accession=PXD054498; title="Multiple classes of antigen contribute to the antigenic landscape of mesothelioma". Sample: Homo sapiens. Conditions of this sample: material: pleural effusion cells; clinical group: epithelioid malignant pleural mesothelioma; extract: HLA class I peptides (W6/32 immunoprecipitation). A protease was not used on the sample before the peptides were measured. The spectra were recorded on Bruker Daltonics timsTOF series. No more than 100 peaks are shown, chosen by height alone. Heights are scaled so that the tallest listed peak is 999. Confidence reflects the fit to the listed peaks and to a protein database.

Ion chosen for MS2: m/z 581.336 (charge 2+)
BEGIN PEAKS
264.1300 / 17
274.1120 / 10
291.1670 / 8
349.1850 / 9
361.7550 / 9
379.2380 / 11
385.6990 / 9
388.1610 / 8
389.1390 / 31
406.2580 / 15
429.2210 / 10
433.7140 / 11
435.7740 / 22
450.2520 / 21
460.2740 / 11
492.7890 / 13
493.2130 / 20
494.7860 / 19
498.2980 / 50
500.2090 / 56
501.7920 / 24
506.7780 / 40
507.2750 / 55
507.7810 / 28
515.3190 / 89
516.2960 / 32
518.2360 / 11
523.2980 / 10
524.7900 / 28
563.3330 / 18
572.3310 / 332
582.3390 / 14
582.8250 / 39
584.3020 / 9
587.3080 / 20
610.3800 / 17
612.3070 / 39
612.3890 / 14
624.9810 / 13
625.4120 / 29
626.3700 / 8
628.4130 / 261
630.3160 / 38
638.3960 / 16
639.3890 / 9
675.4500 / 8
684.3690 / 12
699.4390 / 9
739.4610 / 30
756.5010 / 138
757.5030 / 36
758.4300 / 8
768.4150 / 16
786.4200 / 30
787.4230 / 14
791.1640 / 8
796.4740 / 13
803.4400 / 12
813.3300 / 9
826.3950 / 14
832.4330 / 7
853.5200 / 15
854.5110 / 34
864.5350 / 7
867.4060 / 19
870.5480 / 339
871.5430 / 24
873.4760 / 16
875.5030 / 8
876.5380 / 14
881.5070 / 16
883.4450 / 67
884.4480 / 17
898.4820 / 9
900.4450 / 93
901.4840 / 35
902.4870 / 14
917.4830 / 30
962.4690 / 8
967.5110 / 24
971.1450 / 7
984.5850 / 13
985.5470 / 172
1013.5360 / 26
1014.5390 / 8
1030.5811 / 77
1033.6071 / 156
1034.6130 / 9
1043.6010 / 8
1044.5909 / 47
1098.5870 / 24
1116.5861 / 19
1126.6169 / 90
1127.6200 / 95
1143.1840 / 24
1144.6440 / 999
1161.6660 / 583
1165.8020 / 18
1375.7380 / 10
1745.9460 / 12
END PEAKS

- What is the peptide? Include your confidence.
  QYNKLRNLL
Confidence: secure

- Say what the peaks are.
  264.13 (a2), 274.11 (b2-H2O), 388.16 (b3-H2O), 389.14 (b3-NH3), 435.77 (y7²⁺), 450.25 (b7-H2O²⁺), 498.30 (y4-NH3), 506.78 (b8-H2O²⁺), 507.28 (b8-NH3²⁺), 507.78 (b8-NH3²⁺+i), 515.32 (y4), 572.33 (precursor-H2O²⁺), 628.41 (y5), 630.32 (b5-NH3), 739.46 (y6-NH3), 756.50 (y6), 757.50 (y6+i), 786.42 (b6-NH3), 787.42 (b6-NH3+i), 803.44 (b6), 853.52 (y7-NH3), 870.55 (y7), 871.54 (y7+i), 900.45 (b7-NH3), 917.48 (b7), 1013.54 (b8-NH3), 1014.54 (b8-NH3+i), 1030.58 (b8), 1033.61 (y8), 1034.61 (y8+i), 1161.67 (precursor)

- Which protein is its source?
  DIS3-like exonuclease 1 (DIS3L, Q8TF46), residues 99 to 107.

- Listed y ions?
  y4, y5, y6, y7 and y8.

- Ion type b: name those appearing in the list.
  b6, b7 and b8.